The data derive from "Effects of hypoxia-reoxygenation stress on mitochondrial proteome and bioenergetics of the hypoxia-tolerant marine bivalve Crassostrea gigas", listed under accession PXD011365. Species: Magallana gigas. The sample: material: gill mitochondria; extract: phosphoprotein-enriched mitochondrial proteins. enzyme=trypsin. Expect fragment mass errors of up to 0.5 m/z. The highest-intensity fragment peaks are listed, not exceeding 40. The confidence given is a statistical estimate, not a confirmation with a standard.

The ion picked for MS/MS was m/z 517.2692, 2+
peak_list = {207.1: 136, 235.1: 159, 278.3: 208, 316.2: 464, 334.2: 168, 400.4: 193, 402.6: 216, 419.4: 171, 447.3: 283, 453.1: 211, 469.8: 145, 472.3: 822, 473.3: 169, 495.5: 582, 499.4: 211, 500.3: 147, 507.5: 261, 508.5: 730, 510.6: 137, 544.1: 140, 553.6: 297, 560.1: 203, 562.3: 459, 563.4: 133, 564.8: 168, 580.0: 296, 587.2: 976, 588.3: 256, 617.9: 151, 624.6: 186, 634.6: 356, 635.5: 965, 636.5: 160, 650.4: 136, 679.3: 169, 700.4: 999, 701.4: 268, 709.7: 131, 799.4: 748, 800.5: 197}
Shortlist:
1) FSVLDPNNK (confident, 99%)
Mods: none; Monoisotopic mass: 1032.5240 Da; Error: -0.2 ppm; Cleavages seen: 4 of 8
Explained peaks: 207.1 = a2, 235.1 = b2, 316.2 = b3-H2O, 334.2 = b3, 400.4 = y7 2+, 447.3 = b4, 472.3 = y4, 473.3 = y4 isotope, 508.5 = precursor-H2O 2+, 562.3 = b5, 563.4 = b5 isotope, 587.2 = y5, 588.3 = y5 isotope, 700.4 = y6, 701.4 = y6 isotope, 799.4 = y7, 800.5 = y7 isotope